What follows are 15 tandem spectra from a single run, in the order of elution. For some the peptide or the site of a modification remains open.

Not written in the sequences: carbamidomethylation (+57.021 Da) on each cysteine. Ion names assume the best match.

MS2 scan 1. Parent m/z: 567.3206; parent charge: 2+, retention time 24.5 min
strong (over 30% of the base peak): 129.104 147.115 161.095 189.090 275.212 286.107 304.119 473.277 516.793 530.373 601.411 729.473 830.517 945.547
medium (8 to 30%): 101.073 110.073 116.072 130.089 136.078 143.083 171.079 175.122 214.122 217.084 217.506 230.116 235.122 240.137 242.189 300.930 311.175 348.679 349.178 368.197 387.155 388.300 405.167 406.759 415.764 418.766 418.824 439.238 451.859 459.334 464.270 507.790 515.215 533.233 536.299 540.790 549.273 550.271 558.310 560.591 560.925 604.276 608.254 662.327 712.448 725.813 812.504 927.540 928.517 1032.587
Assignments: y(1) +K 147.115 | y(2) +K 275.212 | y(3) +L 388.300 | y(4) +A 459.334 | y(5) +A 530.373 | y(6) +A 601.411 | y(7) +Q 729.473 | y(8) +T 830.517 | y(8)^2+ 415.764 | y(9) +D 945.547 | y(9)^2+ 473.277 | y(10) +S 1032.587 | y(10)^2+ 516.793 | b(2) +TS 189.090 | b(3) +D 304.119 | b(4) +T 405.167 | b(5) +Q 533.233 | y(1)-H2O 129.104 | y(1)-NH3 130.089 | y(7)-NH3 712.448 | y(8)-H2O 812.504 | y(8)-H2O^2+ 406.759 | y(9)-H2O 927.540 | y(9)-NH3 928.517 | y(9)-H2O^2+ 464.270 | y(10)-H2O^2+ 507.790 | b(2)-H2O 171.079 | b(3)-H2O 286.107 | b(4)-H2O 387.155 | b(5)-H2O 515.215 | a(2) 161.095 | p-H2O^2+ 558.310 | AA internal 143.083 | AAA internal 214.122 | DT internal 217.084 | TQ internal 230.116 | LK internal 242.189 | immonium Q 101.073
Best match: TSDTQAAALKK (0.99)
Formula: C47H84N14O18
Precursor mass error: +15.7 ppm
Bonds covered: 10 of 10
Precursor neutral mass: 1132.627 Da
Cleavage: one end was not made by the enzyme
Residues the ladder does not order: none

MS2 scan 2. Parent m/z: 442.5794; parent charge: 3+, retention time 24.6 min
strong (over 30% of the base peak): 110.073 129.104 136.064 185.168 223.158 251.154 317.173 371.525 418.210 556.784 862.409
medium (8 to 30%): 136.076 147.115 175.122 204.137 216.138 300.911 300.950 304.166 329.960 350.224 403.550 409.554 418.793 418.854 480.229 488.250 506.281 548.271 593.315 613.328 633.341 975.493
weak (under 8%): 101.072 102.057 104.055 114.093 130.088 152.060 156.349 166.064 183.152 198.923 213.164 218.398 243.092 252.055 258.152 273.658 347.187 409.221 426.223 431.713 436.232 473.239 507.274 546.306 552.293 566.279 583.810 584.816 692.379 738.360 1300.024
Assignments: y(1) +R 175.122 | y(2) +E 304.166 | y(3) +N 418.210 | y(4) +K 546.306 | y(4)^2+ 273.658 | y(5) +S 633.341 | y(5)^2+ 317.173 | y(7) +ND 862.409 | y(7)^2+ 431.713 | y(8) +I 975.493 | y(8)^2+ 488.250 | y(9)^2+ +H 556.784 | y(9)^3+ 371.525 | y(10)^2+ +L 613.328 | y(10)^3+ 409.221 | b(2) +VL 213.164 | b(3) +H 350.224 | b(6) +IND 692.379 | y(9)-NH3^2+ 548.271 | a(2) 185.168 | SK internal 216.138 | LH-CO internal 223.158 | LH internal 251.154 | HIND internal 480.229 | immonium E 102.057 | immonium H 110.073 | y(10)^3+ isotope 409.554
Best match: VLHINDSKNER with an M+1 precursor (0.99)
Formula: C55H93N19O19
Bonds covered: 9 of 10
Precursor neutral mass: 1324.716 Da (M+1 peak)
Residues the ladder does not order: N5-D6

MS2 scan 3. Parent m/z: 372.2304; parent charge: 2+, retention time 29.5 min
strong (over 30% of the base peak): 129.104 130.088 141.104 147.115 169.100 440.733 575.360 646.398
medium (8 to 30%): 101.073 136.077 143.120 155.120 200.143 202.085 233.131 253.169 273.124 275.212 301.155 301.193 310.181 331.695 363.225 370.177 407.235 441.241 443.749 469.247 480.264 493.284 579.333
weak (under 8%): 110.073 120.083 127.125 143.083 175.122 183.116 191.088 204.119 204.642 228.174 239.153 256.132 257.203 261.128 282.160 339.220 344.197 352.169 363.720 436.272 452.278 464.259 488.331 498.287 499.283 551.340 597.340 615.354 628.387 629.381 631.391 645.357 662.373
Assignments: y(1) +K 147.115 | y(2) +K 275.212 | y(4) +NV 488.331 | y(5) +S 575.360 | y(6) +A 646.398 | b(2) +PA 169.100 | b(3) +S 256.132 | b(4) +N 370.177 | b(5) +V 469.247 | b(6) +K 597.340 | y(1)-H2O 129.104 | y(1)-NH3 130.088 | y(2)-H2O 257.203 | y(6)-H2O 628.387 | b(4)-H2O 352.169 | b(6)-H2O 579.333 | a(2) 141.104 | p-H2O^2+ 363.225 | p-NH3^2+ 363.720 | SN internal 202.085 | VK internal 228.174 | ASN internal 273.124 | SNV internal 301.155
Best match: PASNVKK (0.99)
Formula: C32H58N10O10
Precursor mass error: +16.8 ppm
Bonds covered: 6 of 6
Precursor neutral mass: 742.446 Da
Cleavage: one end was not made by the enzyme
Residues the ladder does not order: none

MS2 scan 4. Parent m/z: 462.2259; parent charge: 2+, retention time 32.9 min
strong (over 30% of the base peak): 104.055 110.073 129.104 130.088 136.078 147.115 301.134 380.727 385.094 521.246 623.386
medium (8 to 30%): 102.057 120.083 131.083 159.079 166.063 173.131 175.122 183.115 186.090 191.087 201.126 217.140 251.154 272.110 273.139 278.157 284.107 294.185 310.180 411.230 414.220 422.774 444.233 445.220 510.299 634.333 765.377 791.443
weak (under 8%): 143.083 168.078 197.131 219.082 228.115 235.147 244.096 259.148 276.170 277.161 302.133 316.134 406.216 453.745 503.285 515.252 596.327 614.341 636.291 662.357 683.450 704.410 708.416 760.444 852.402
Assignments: y(1) +K 147.115 | y(2) +M 278.157 | y(3) +Q 406.216 | y(4) +N[Deamidated] 521.246 | y(5) +I 634.333 | y(6) +M 765.377 | y(7) +S 852.402 | b(2) +AS 159.079 | y(1)-H2O 129.104 | y(1)-NH3 130.088 | b(3)-H2O 272.110 | a(2) 131.083 | immonium M 104.055
Best match: ASMIN[Deamidated]QMK (0.98)
Formula: C37H66N10O13S2
Precursor mass error: +13.0 ppm
Bonds covered: 7 of 7
Precursor neutral mass: 922.437 Da
Residues the ladder does not order: none

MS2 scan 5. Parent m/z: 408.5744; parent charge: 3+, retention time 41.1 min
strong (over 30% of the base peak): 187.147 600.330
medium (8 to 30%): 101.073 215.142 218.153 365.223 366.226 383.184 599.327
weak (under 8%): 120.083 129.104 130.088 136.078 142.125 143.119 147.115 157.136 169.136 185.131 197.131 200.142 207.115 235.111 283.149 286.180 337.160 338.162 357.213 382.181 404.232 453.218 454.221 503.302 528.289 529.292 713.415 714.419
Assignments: y(3) +TQR 404.232 | y(4) +V 503.302 | a(1) 101.073
Best match: QHDLLLVTQR with an M+1 precursor (0.25); alternatively IVAPENPTAIAK (0.10)
Different peptides fit this precursor.
Precursor neutral mass: 1222.701 Da (M+1 peak)

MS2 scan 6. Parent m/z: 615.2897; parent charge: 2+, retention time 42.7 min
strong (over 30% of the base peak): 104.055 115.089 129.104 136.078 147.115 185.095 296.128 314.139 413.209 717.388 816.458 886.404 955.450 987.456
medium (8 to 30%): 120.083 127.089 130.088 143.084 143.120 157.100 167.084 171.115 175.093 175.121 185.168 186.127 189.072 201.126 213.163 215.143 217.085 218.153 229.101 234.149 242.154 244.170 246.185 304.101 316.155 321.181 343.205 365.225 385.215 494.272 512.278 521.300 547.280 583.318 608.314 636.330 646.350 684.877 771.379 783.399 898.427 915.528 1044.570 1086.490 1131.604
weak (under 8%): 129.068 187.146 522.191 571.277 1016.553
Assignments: y(1) +K 147.115 | y(2) +S 234.149 | y(3) +S 321.181 | y(5) +SL 521.300 | y(6) +D 636.330 | y(7) +F 783.399 | y(8) +D 898.427 | y(9) +G 955.450 | y(10) +M 1086.490 | b(2) +AA 143.084 | y(1)-H2O 129.104 | y(1)-NH3 130.088 | a(2) 115.089 | MGD internal 304.101 | DSL internal 316.155 | immonium M 104.055 | immonium F 120.083
Best match: AAMGDFDSLSSK with an M+1 precursor (0.99)
Formula: C51H81N13O20S
Bonds covered: 9 of 11
Precursor neutral mass: 1228.565 Da (M+1 peak)
Residues the ladder does not order: S8-L9

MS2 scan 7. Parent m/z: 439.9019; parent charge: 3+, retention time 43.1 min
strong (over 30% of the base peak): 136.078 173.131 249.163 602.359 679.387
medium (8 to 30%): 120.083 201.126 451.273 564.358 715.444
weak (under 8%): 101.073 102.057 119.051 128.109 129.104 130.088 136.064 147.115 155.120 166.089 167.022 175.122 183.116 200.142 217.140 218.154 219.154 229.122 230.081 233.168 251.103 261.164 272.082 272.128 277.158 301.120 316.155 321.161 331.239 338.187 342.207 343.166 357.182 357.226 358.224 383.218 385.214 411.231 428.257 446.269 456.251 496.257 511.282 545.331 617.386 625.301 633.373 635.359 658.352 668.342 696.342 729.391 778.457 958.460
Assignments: y(1) +R 175.122 | y(3) +AH 383.218 | y(5) +GA 511.282 | y(6) +F 658.352 | y(7) +A 729.391 | y(9) +ND 958.460 | b(2) +IF 261.164 | a(2) 233.168 | immonium F 120.083
Best match: IFVNDAFGAAHR (0.80)
Precursor neutral mass: 1316.684 Da

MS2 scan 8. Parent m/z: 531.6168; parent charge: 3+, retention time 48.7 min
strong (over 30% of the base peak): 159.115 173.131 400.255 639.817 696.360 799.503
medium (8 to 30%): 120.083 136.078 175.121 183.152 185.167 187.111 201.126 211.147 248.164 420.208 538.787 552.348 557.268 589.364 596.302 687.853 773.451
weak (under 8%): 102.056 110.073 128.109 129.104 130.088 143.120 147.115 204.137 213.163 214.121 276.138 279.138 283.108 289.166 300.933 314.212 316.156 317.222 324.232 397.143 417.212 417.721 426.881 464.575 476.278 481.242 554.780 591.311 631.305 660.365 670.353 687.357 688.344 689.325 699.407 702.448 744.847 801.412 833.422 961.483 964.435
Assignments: y(1) +R 175.121 | y(4) +EMR 591.311 | y(6)^2+ +KD 417.721 | y(8)^2+ +LE 538.787 | y(9)^2+ +D 596.302 | y(10)^2+ +S 639.817 | y(10)^3+ 426.881 | y(11)^2+ +L 696.360 | y(11)^3+ 464.575 | b(2) +SI 201.126 | b(3) +L 314.212 | b(11)^2+ 631.305 | y(11)-H2O^2+ 687.357 | y(11)-NH3^2+ 687.853 | a(2) 173.131 | LSD internal 316.156 | immonium E 102.056
Best match: SILSDLEKDEMRR with an M+1 precursor (0.99)
Formula: C65H114N20O24S
Bonds covered: 8 of 12
Precursor neutral mass: 1591.829 Da (M+1 peak)
Residues the ladder does not order: S1-I2, L6-E7, K8-D9, E10-M11

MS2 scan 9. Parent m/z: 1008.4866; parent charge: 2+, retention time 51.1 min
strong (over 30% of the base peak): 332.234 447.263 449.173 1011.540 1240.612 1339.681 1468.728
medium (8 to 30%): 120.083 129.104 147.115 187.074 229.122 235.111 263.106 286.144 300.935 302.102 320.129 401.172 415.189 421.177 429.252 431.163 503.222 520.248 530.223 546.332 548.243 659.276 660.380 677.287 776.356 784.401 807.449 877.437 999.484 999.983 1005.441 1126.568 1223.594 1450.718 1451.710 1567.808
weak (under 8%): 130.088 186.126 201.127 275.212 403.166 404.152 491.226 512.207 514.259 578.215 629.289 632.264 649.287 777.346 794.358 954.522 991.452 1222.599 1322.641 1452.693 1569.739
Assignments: y(1) +K 147.115 | y(2) +K 275.212 | y(3) +G 332.234 | y(4) +N[Deamidated] 447.263 | y(5) +V 546.332 | y(6) +N 660.380 | y(7) +F 807.449 | y(8) +F 954.522 | y(9) +G 1011.540 | y(10) +D 1126.568 | y(11) +N 1240.612 | y(12) +V 1339.681 | y(13) +E 1468.728 | y(14) +V 1567.808 | y(14)^2+ 784.401 | y(16)^2+ +GE 877.437 | b(2) +FD 263.106 | b(3) +G 320.129 | b(4) +E 449.173 | b(5) +V 548.243 | b(6) +E 677.287 | b(7) +V 776.356 | y(1)-H2O 129.104 | y(1)-NH3 130.088 | y(4)-H2O 429.252 | y(11)-H2O 1222.599 | y(11)-NH3 1223.594 | y(13)-H2O 1450.718 | y(13)-NH3 1451.710 | b(4)-H2O 431.163 | b(6)-H2O 659.276 | a(2) 235.111 | a(4) 421.177 | a(5) 520.248 | p-H2O^2+ 999.484 | GK internal 186.126 | GE internal 187.074 | EV-CO internal 201.127 | EV internal 229.122 | GEV internal 286.144 | DGE internal 302.102 | DGEV internal 401.172 | GEVE internal 415.189 | immonium F 120.083 | p-H2O^2+ isotope 999.983
Best match: FDGEVEVNDGFFNVN[Deamidated]GKK (0.99)
Formula: C90H130N22O31
Precursor mass error: +15.6 ppm
Bonds covered: 16 of 17
Precursor neutral mass: 2014.959 Da
Residues the ladder does not order: F1-D2

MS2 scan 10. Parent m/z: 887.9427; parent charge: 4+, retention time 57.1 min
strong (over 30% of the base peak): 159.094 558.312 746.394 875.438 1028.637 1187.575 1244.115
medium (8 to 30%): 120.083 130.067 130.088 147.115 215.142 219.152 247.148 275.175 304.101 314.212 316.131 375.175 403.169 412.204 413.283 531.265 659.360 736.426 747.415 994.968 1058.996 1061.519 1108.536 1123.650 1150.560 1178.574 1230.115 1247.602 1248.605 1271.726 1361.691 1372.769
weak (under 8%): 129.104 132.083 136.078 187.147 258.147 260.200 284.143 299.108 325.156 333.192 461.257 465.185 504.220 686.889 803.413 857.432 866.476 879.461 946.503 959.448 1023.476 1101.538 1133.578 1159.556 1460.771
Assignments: y(1) +K 147.115 | y(2) +Q 275.175 | y(3) +W 461.257 | y(4) +P 558.312 | y(5) +T 659.360 | y(6) +S 746.394 | y(7) +E 875.438 | y(8) +W 1061.519 | y(8)^2+ 531.265 | b(2) +VF 247.148 | b(16)^2+ 959.448 | b(17)^2+ +A 994.968 | b(18)^2+ +G 1023.476 | b(19)^2+ +A 1058.996 | b(20)^2+ +V 1108.536 | b(22)^2+ +TG 1187.575 | b(23)^2+ +L 1244.115 | y(1)-H2O 129.104 | y(1)-NH3 130.088 | y(2)-NH3 258.147 | y(7)-H2O 857.432 | a(2) 219.152 | PW internal 284.143 | WE internal 316.131 | WES internal 403.169 | PWQ internal 412.204 | WEST internal 504.220 | immonium F 120.083 | immonium Y 136.078 | immonium W 159.094
Best match: VFYGNETDRPTEEEHLAGAVTGLWESTPWQK with an M+1 precursor (0.90)
Formula: C159H231N41O52
Bonds covered: 15 of 30
Precursor neutral mass: 3547.742 Da (M+1 peak)
Residues the ladder does not order: V1-F2, Y3-L16, T21-G22

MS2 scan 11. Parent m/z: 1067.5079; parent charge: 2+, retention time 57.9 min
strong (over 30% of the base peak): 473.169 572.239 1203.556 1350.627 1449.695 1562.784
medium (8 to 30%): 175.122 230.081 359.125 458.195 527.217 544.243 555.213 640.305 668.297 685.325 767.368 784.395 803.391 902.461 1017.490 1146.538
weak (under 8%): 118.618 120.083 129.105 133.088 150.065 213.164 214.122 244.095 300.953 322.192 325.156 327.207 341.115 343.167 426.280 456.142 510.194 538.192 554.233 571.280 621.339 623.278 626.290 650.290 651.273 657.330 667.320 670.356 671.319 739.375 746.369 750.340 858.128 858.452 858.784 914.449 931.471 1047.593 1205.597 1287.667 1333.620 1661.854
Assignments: y(1) +R 175.122 | y(2) +F 322.192 | y(7) 746.369 | y(8) +G 803.391 | y(9) +V 902.461 | y(10) +D 1017.490 | y(11) +E 1146.538 | y(12) +G 1203.556 | y(13) +F 1350.627 | y(14) +V 1449.695 | y(15) +L 1562.784 | y(16) +V 1661.854 | b(2) +ND 230.081 | b(3) +E 359.125 | b(4) +N 473.169 | b(5) +V 572.239 | b(6) +L 685.325 | b(7) +V 784.395 | b(8) +F 931.471 | b(3)-H2O 341.115 | b(4)-NH3 456.142 | b(5)-H2O 554.233 | b(5)-NH3 555.213 | b(6)-H2O 667.320 | b(6)-NH3 668.297 | b(7)-NH3 767.368 | a(5) 544.243 | a(6) 657.330 | VL internal 213.164 | NV internal 214.122 | EN internal 244.095 | ENV-H2O internal 325.156 | NVL internal 327.207 | ENV internal 343.167 | NVLV internal 426.280 | DENV internal 458.195 | immonium F 120.083
Best match: NDENVLVFGEDVGN[Ammonia-loss]NGGVFR (0.35); alternatively NDENVLVFGEDVGNN[Ammonia-loss]GGVFR (0.35)
The peaks do not settle the modification site.
Precursor neutral mass: 2133.001 Da

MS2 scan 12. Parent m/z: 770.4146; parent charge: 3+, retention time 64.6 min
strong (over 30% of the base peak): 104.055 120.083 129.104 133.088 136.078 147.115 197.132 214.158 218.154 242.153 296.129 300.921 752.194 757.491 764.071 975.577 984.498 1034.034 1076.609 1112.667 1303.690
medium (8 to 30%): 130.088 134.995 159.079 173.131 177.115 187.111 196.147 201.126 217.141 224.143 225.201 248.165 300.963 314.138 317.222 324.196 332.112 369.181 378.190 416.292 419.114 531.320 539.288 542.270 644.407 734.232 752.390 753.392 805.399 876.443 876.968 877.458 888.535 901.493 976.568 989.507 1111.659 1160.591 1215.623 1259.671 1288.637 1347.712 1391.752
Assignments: y(1) +K 147.115 | y(2) +A 218.154 | y(3) +V 317.222 | y(4) +V 416.292 | y(5) +D 531.320 | y(6) +L 644.407 | y(7) +L 757.491 | y(8) +M 888.535 | y(9) +S 975.577 | y(10) +T 1076.609 | y(18)^2+ 984.498 | y(19)^2+ +V 1034.034 | b(2) +QI 242.153 | y(1)-H2O 129.104 | y(1)-NH3 130.088 | y(2)-NH3 201.126 | b(2)-H2O 224.143 | b(3)-NH3 324.196 | b(5)-H2O 539.288 | b(7)-H2O 753.392 | b(10)-H2O^2+ 542.270 | a(2) 214.158 | p-H2O^3+ 764.071 | VS internal 187.111 | SED internal 332.112 | immonium M 104.055
Best match: QIVSEDVSKDMTSMLLDVVAK with an M+1 precursor (0.99)
Formula: C98H170N24O35S2
Bonds covered: 12 of 20
Precursor neutral mass: 2308.222 Da (M+1 peak)
Residues the ladder does not order: Q1-I2, S4-M11

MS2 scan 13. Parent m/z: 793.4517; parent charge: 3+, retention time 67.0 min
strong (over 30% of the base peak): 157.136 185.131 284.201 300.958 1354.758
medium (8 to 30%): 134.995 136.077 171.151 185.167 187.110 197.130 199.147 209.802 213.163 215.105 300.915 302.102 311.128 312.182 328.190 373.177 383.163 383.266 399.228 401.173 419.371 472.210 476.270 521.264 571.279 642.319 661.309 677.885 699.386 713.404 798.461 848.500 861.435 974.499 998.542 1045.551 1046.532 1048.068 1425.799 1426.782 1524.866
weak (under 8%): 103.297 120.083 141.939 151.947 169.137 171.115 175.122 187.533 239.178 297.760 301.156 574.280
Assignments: y(1) +R 175.122 | y(2) +H 312.182 | y(4) +FD 574.280 | y(5) +S 661.309 | y(7) +SL 861.435 | y(8) +L 974.499 | y(9) +A 1045.551 | y(12) +PVI 1354.758 | y(12)^2+ 677.885 | y(13) +A 1425.799 | y(13)^2+ 713.404 | y(14) +V 1524.866 | y(15)^2+ +A 798.461 | y(19)^2+ 998.542 | y(20)^2+ +V 1048.068 | b(2) +AI 185.131 | b(3) +V 284.201 | b(4) +V 383.266 | a(2) 157.136 | PV-CO internal 169.137 | VA internal 171.115 | VV-CO internal 171.151 | IV-CO internal 185.167 | VN[Deamidated]-CO internal 187.110 | PV internal 197.130 | VV internal 199.147 | IV internal 213.163 | VN[Deamidated] internal 215.105 | N[Deamidated]GE internal 302.102 | EVAV internal 399.228 | VN[Deamidated]GE internal 401.173 | immonium F 120.083
Best match: AIVVN[Deamidated]GEVAVAPVIALSLSFDHR (0.90)
Formula: C108H176N28O32
Precursor mass error: +13.7 ppm
Bonds covered: 14 of 22
Precursor neutral mass: 2377.333 Da
Residues the ladder does not order: A1-I2, N5-V8, P12-I14, S17-L18, F20-D21

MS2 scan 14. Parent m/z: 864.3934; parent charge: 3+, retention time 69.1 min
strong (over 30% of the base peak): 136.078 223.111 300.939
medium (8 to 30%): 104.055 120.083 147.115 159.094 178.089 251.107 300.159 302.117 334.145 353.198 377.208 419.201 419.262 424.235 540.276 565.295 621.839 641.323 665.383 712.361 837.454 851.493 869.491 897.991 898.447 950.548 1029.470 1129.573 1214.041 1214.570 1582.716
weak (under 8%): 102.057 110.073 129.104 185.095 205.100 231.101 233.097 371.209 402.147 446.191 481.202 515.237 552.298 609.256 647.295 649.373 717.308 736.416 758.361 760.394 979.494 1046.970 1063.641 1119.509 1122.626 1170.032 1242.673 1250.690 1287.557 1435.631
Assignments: y(1) +K 147.115 | y(3) +TE 377.208 | y(4) +Y 540.276 | y(5) +T 641.323 | y(6) +A 712.361 | y(7) +W 898.447 | y(8) +M 1029.470 | y(8)^2+ 515.237 | y(10) +EE 1287.557 | y(17)^2+ 1119.509 | y(18)^2+ +T 1170.032 | b(2) +YS 251.107 | b(4) +TE 481.202 | b(5) +Q 609.256 | y(1)-H2O 129.104 | b(2)-H2O 233.097 | b(3)-H2O 334.145 | a(2) 223.111 | TE internal 231.101 | STEQ internal 446.191 | immonium E 102.057 | immonium M 104.055 | immonium H 110.073 | immonium F 120.083 | immonium Y 136.078 | immonium W 159.094
Best match: YSTEQYVHFFEEMWATYTEK with an M+2 precursor (0.99)
Formula: C121H161N25O37S
Bonds covered: 12 of 19
Precursor neutral mass: 2590.158 Da (M+2 peak)
Residues the ladder does not order: Y1-S2, Y6-F10, T18-E19

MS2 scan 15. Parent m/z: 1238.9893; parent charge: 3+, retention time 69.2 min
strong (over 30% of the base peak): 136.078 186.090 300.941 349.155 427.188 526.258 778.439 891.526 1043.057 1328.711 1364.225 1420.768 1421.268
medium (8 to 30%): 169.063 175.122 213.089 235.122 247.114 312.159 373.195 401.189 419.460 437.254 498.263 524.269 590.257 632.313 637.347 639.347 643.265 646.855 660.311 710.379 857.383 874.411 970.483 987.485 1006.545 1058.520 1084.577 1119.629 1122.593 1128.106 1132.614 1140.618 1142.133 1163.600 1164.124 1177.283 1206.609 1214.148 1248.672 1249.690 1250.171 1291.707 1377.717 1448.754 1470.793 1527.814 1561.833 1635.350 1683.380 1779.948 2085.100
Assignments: y(1) +R 175.122 | y(3) +YV 437.254 | y(6) +PMI 778.439 | y(7) +L 891.526 | y(8) +D 1006.545 | y(9) +L 1119.629 | y(10) +E 1248.672 | y(11) +E 1377.717 | y(12) +A 1448.754 | y(13) +I 1561.833 | y(15) +AF 1779.948 | y(18) +PHA 2085.100 | y(18)^2+ 1043.057 | y(20)^2+ +GI 1128.106 | y(22)^2+ +TA 1214.148 | y(23)^2+ +A 1249.690 | y(25)^2+ +GT 1328.711 | y(26)^2+ +A 1364.225 | y(27)^2+ +I 1420.768 | y(29)^2+ +DV 1527.814 | y(32)^2+ +PDV 1683.380 | y(32)^3+ 1122.593 | b(2) +AN 186.090 | b(3) +Y 349.155 | b(6) +PDV 660.311 | b(8) +DV 874.411 | b(9) +I 987.485 | b(10) +A 1058.520 | b(2)-NH3 169.063 | b(8)-NH3 857.383 | a(6) 632.313 | PD internal 213.089 | PH internal 235.122 | PDV internal 312.159 | PDVD internal 427.188 | PHAAF internal 524.269 | PDVDV internal 526.258 | PHAAFI internal 637.347 | immonium Y 136.078 | y(27)^2+ isotope 1421.268
Best match: ANYPDVDVIAGTATAGIPHAAFIAEELDLPMIYVR with an M+1 precursor (0.99)
Formula: C169H261N41O51S
Bonds covered: 21 of 34
Precursor neutral mass: 3713.946 Da (M+1 peak)
Residues the ladder does not order: A1-N2, P4-V6, D7-V8, G11-T12, T14-A15, G16-I17, P18-A20, A21-F22, P30-I32, Y33-V34

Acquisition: Sample details: material: bacterial cells; medium: meat simulation medium; time: exponential growth phase. Digestion: trypsin. Acquired on Q Exactive HF-X with HCD.